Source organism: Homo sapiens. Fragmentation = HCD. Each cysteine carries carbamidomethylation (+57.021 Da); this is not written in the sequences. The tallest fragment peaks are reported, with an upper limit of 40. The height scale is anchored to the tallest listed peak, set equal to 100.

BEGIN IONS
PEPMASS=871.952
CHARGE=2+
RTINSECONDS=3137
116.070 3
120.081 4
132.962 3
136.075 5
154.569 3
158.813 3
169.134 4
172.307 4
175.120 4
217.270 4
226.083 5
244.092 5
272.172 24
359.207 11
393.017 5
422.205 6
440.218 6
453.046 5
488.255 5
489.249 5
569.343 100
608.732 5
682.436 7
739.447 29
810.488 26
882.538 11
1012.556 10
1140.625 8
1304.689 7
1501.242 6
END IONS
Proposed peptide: Q(deam)NPVYQMAAGLPLSPR
Confidence: 65%
Runners-up: QN(deam)PVYQMAAGLPLSPR (prob. 35%)
These differ only in where the modification sits.
Taxon: Homo sapiens
Precursor neutral mass: 1741.889 Da
Annotated peaks, taking the likeliest candidate: 136.075 (imm Y); 175.120 (y(1)); 226.083 (b(2)-H2O); 244.092 (b(2)); 272.172 (y(2)); 359.207 (y(3)); 422.205 (b(4)-H2O); 440.218 (b(4)); 488.255 (int. PVYQ); 569.343 (y(5)); 682.436 (y(6)); 739.447 (y(7)); 810.488 (y(8)); 1012.556 (y(10)); 1140.625 (y(11))